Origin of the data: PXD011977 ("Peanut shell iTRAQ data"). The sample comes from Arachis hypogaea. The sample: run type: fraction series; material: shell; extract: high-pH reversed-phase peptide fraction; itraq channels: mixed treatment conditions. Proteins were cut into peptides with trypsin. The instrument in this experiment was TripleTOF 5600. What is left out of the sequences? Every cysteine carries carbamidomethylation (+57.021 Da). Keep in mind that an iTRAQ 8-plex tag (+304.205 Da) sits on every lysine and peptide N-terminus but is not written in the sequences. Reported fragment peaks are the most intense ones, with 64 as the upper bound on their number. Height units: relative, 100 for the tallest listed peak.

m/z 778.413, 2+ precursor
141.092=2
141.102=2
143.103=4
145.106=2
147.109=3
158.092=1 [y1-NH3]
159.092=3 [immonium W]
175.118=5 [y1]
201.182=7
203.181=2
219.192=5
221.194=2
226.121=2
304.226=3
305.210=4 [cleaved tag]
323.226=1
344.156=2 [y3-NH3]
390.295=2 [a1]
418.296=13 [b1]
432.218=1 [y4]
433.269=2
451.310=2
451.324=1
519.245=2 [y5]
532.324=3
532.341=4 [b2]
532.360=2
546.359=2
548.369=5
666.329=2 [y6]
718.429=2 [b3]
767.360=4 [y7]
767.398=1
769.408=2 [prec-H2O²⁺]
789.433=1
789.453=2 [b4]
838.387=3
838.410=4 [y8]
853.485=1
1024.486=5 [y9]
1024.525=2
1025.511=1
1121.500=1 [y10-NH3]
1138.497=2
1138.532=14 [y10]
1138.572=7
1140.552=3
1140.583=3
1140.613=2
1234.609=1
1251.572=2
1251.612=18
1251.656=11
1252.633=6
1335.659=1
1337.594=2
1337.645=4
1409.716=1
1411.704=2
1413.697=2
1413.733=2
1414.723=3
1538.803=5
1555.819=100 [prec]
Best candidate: LNWATFSAGER [very high, 99%]
Elemental formula: C63[13C]7H106N19[15N]O20; Theoretical neutral mass: 1554.8097 Da; Bonds covered: 8 of 10; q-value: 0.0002